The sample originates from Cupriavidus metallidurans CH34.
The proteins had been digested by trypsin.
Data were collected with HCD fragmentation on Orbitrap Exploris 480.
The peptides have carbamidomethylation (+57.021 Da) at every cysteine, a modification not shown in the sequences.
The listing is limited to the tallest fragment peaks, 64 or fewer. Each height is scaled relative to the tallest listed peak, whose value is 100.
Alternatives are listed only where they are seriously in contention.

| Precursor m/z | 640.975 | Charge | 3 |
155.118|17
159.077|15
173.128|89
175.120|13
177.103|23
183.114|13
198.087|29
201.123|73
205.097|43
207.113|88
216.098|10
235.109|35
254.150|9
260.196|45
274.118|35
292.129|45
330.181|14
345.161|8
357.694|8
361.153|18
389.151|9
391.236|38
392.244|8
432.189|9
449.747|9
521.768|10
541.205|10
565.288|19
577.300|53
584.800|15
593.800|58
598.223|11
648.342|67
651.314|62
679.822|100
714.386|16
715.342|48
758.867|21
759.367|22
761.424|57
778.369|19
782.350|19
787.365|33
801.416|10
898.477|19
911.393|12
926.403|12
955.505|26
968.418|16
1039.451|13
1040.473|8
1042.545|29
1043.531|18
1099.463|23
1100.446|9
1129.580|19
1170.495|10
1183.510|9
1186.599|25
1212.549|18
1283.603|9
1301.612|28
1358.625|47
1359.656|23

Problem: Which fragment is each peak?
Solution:
- 260.20: y2
- 391.24: y3
- 577.30: y5
- 648.34: y6
- 761.42: y7
- 898.48: y8
- 449.75: y8++
- 955.51: y9
- 1042.55: y10
- 521.77: y10++
- 1129.58: y11
- 565.29: y11++
- 1186.60: y12
- 593.80: y12++
- 1301.61: y13
- 651.31: y13++
- 1358.63: y14
- 679.82: y14++
- 715.34: y15++
- 758.87: y16++
- 787.37: y17++
- 201.12: b2
- 584.80: y12-H2O++
- 1283.60: y13-H2O
- 778.37: y17-H2O++
- 183.11: b2-H2O
- 330.18: b3-H2O
- 173.13: a2
- 159.08: internal SA
- 177.10: internal FG-CO
- 198.09: internal GSA-H2O
- 205.10: internal FG
- 207.11: internal SF-CO
- 216.10: internal GSA
- 235.11: internal SF
- 274.12: internal SFG-H2O
- 292.13: internal SFG
- 389.15: internal AGEM
- 759.37: y16++ M+1

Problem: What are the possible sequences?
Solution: LSFGSAGN[Deamidated]GSSGHLAGEMLK (confidence 0.99)

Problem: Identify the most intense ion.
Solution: The ion y14++ accounts for m/z 679.822: the last 14 residues (GNGSSGHLAGEMLK), charge 2+.